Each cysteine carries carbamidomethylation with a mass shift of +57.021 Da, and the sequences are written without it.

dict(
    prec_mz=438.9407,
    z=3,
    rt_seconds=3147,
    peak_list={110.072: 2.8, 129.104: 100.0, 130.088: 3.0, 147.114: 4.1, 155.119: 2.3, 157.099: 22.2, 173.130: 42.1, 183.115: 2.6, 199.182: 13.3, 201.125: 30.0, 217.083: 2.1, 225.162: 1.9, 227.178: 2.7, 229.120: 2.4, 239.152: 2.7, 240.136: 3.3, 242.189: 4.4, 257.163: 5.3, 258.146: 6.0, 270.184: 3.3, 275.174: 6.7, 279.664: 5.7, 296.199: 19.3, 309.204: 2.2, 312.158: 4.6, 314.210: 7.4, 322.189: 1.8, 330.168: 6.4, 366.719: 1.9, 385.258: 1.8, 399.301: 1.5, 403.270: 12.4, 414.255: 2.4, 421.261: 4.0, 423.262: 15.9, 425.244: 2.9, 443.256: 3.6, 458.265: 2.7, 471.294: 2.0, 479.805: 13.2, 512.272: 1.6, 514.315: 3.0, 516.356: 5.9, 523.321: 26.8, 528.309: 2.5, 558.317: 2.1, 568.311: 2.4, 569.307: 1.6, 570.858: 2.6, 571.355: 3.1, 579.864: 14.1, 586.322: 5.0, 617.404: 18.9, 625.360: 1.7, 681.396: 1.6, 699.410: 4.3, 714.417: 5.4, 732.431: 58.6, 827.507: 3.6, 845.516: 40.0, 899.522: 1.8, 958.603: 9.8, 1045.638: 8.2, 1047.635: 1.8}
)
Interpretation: GVLSLIDTLKQK - very strong
Modifications: none
Formula: C59H107N15O18
Error: +6.4 ppm
Explained intensity: 91%
Bonds covered: 10 of 11
Source protein: Amyloid beta precursor protein binding family B member 2 (APBB2, Q92870)
Organism: Homo sapiens
Observed mass: 1313.800 Da
Fragment annotation: 129.10 -> a2 | 130.09 -> y1-17 | 147.11 -> y1 | 157.10 -> b2 | 173.13 -> int LS-28 | 183.12 -> int LS-18 | 199.18 -> int LI-28 | 201.13 -> int LS | 217.08 -> int DT | 227.18 -> int LI | 229.12 -> int ID | 242.19 -> a3 | 257.16 -> y2-18 | 258.15 -> y2-17 | 270.18 -> b3 | 275.17 -> y2 | 296.20 -> int LSL-18 | 309.20 -> y5^2 | 312.16 -> int IDT-18 | 314.21 -> int LSL | 330.17 -> int IDT | 366.72 -> y6^2 | 385.26 -> y3-18 | 403.27 -> y3 | 414.26 -> y7-18^2 | 423.26 -> y7^2 | 443.26 -> int LIDT | 458.27 -> int DTLK | 471.29 -> y8-17^2 | 479.81 -> y8^2 | 514.32 -> y9-18^2 | 516.36 -> y4 | 523.32 -> y9^2 | 570.86 -> y10-18^2 | 571.36 -> y10-17^2 | 579.86 -> y10^2 | 617.40 -> y5 | 714.42 -> y6-18 | 732.43 -> y6 | 827.51 -> y7-18 | 845.52 -> y7 | 958.60 -> y8 | 1045.64 -> y9

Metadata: The sample material stems from Homo sapiens. enzyme=trypsin. Which fragmentation method? HCD.